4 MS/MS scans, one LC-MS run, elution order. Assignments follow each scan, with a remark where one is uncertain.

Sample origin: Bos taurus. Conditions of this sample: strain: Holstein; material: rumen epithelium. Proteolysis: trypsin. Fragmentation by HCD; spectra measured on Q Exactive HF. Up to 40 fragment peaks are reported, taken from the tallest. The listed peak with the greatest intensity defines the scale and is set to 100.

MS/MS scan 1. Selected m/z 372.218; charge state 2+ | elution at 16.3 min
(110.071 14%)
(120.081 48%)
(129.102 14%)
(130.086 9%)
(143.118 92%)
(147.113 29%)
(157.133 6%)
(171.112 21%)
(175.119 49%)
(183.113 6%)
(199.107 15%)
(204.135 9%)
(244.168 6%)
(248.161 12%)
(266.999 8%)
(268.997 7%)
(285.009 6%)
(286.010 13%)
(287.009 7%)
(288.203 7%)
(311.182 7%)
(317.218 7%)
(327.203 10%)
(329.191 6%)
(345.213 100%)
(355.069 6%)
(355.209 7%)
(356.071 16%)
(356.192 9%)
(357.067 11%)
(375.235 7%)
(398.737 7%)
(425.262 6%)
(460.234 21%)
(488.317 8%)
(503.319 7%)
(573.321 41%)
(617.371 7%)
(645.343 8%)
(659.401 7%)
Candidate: GIIDPTK - fairly high
Modified residues: none
Formula: C33H58N8O11
Ion assignments: y1-H2O+ at 129.10 | y1-NH3+ at 130.09 | a2+ at 143.12 | y1+ at 147.11 | b2+ at 171.11 | PT internal at 199.11 | y2+ at 248.16 | y3-H2O+ at 327.20 | y3+ at 345.21 | y4+ at 460.23 | y5+ at 573.32

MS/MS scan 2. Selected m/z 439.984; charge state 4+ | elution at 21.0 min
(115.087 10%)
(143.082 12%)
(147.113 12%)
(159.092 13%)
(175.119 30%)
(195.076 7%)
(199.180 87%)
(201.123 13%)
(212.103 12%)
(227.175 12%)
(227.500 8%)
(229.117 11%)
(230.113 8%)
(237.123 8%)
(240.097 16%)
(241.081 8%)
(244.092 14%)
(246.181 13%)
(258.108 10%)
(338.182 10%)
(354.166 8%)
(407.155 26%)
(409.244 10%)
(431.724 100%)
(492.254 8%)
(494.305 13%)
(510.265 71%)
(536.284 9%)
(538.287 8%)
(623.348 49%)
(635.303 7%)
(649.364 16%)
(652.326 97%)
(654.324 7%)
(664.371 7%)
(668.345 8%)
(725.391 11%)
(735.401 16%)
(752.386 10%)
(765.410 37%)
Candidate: unknown

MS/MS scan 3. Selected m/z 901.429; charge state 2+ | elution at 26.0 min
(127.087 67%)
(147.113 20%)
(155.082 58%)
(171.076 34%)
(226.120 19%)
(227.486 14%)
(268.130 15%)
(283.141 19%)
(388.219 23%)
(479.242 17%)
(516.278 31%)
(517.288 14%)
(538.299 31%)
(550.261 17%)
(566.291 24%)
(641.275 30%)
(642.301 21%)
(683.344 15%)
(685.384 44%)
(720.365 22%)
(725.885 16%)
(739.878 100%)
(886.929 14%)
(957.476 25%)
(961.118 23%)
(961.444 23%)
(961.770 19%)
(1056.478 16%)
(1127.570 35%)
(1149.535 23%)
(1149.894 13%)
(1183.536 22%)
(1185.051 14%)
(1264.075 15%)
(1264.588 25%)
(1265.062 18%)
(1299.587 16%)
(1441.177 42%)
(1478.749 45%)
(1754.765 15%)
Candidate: unassigned

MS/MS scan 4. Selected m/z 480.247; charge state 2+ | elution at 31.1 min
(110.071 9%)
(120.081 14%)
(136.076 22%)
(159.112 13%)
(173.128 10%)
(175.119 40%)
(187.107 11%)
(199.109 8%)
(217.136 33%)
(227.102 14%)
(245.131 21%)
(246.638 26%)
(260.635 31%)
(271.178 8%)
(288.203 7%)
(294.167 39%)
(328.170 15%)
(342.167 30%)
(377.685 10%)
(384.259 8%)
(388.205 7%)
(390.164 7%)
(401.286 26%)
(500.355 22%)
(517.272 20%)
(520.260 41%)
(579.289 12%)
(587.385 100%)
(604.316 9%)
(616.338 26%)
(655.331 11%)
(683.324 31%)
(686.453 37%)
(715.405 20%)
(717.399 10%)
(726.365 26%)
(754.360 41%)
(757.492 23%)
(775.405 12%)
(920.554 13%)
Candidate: unknown
Part of the spectrum fits: RHPEYAVSVLLR/3 at m/z 480.61, with y1+ at 175.12 | y2+ at 288.20 | b2+ at 294.17 | y3+ at 401.29 | y4+ at 500.36 | b4+ at 520.26 | y5+ at 587.39 | b5+ at 683.32 | y6+ at 686.45 | b6+ at 754.36 | y7+ at 757.49 | y8+ at 920.55